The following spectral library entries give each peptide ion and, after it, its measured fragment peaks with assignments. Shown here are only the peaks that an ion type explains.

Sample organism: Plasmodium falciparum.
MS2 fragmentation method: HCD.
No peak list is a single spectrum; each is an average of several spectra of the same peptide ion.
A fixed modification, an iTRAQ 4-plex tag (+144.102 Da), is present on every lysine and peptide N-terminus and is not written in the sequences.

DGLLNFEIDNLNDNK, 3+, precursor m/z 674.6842
102.0554 33 immonium E
145.1090 21 whole tag
200.1402 11 internal-LN-CO
201.1244 10 internal-ID-CO
202.0828 9 internal-DN-CO
228.1354 16 internal-LN
229.1193 11 internal-ID
230.0784 19 internal-DN
262.1199 7 internal-NF
277.1193 11 internal-FE
291.2160 66 y1
343.1629 9 internal-IDN
388.2331 14 y2-NH3
402.2484 28 a3
405.2597 74 y2
430.2438 58 b3
520.2887 21 y3
543.3287 43 b4
617.3039 16 y4-NH3
634.3309 50 y4
657.3716 100 b5
747.4146 15 y5
776.4458 11 a6
804.4414 36 b6
844.4266 8 y6-NH3
861.4605 12 y6
916.4603 7 b7-NH3
933.4838 53 b7
959.4608 15 y7-NH3
976.4867 14 y7
1161.5975 10 b9
1275.6401 7 b10
Match confidence: 0.99